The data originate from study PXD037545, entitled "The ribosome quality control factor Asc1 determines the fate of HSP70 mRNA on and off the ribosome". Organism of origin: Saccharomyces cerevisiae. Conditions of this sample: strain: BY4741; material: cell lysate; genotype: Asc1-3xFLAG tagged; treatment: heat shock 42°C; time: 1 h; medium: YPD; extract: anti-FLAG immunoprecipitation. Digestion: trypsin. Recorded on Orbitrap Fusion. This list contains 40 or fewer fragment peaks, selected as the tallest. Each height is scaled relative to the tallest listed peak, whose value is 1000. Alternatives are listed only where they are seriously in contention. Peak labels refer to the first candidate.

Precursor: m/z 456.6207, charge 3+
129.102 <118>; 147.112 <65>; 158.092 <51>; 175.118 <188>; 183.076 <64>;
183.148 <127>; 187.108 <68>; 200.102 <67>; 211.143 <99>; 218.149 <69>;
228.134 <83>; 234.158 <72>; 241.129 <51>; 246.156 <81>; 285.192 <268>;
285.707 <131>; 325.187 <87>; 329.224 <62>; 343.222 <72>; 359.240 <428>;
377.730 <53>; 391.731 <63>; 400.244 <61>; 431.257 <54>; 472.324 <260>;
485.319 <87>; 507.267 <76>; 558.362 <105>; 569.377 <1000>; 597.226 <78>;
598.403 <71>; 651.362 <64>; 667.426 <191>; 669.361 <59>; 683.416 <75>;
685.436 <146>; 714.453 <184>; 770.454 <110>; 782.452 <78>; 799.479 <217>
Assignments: y1 at 175.118; y2 at 246.156; y3 at 359.240; y4 at 472.324; y5 at 569.377; y5++ at 285.192; y6 at 683.416; y7 at 770.454; b4 at 485.319; b5 at 598.403; b6 at 685.436; b6++ at 343.222; b7 at 799.479; b7++ at 400.244; y1-NH3 at 158.092; b2-NH3 at 241.129; b4-H2O++ at 234.158; b6-H2O at 667.426; b7-NH3 at 782.452; b7-NH3++ at 391.731; PL-CO internal at 183.148; PL internal at 211.143; NPL internal at 325.187
Putative peptide: TRKVISNPLLAR, probability 99%
Modified residues: none
Matched intensity: 73%
Protein: Small ribosomal subunit protein eS24A (RPS24A, P0CX31)
Location: 9-20
Organism: Saccharomyces cerevisiae
Precursor neutral mass: 1366.840 Da
Order not fixed by the main ion series: T1-V4